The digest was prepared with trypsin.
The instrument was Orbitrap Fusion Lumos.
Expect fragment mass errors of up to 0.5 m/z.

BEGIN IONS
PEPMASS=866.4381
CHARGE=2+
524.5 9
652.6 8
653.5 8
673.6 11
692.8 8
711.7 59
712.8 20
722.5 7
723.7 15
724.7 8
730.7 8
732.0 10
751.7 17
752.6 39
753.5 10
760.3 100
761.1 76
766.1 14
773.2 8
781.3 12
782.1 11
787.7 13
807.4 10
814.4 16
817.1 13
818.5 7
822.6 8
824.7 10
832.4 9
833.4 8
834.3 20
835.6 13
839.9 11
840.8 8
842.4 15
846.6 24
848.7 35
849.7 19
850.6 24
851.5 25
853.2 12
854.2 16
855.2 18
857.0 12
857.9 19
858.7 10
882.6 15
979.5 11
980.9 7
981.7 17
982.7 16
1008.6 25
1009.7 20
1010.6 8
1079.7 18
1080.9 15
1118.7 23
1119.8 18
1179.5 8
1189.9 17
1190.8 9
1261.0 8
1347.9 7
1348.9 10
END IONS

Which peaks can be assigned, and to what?
753.5	y6
882.6	y7 +E
981.7	y8 +V
1118.7	y9 +H
1189.9	y10 +A
1261.0	y11 +A
1347.9	y12 +S
751.7	b8
850.6	b9 +V
857.9	parent-H2O²⁺
1119.8	y9 M+1
1190.8	y10 M+1

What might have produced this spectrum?
GITISAAHVEYETANR
ID confidence: 99%
Not ruled out: nothing close